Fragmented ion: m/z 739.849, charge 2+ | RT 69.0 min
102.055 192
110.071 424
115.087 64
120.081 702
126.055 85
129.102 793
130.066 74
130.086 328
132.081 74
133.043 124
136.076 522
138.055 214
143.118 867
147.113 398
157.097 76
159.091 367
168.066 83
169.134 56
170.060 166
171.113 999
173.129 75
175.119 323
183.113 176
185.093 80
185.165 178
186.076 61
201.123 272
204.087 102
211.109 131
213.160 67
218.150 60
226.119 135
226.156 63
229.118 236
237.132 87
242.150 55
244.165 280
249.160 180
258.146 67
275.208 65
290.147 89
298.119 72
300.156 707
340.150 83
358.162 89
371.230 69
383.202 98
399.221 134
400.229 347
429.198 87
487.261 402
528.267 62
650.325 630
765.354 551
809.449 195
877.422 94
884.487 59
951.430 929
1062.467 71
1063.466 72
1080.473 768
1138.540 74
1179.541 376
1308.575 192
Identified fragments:
102.055	immonium E
136.076	immonium Y
143.118	a2
157.097	internal SP-CO
159.091	immonium W
171.113	b2
175.119	y1
185.093	internal SP
201.123	internal VE-CO
211.109	internal VE-H2O
226.119	internal PQ
229.118	internal VE
300.156	b3
340.150	internal EVE-H2O
358.162	internal EVE
371.230	a4
383.202	y3-NH3
399.221	b4
400.229	y3
487.261	y4
528.267	b5
650.325	y5
765.354	y6
951.430	y7
1062.467	y8-H2O
1063.466	y8-H2O iso1
1080.473	y8
1179.541	y9
1308.575	y10
Interpretation: AVEVEWDYSPQR
Reliability: 0.99
Competing matches: none found
Calculated mass: 1477.6838 Da; Intensity explained: 63%; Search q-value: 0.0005; Protein: Ceruloplasmin (CP, P00450); Protein positions: 738-749; Protein's organism: Homo sapiens; Neutral mass: 1477.683 Da; Peptide ends: one end was not made by the enzyme

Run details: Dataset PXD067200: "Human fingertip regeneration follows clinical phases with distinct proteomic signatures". This sample is of Homo sapiens origin. Recorded for this sample: material: wound fluid; clinical group: fingertip amputation wound; treatment: silicone finger cap. Cleaved with trypsin. The spectra were recorded on Q Exactive HF.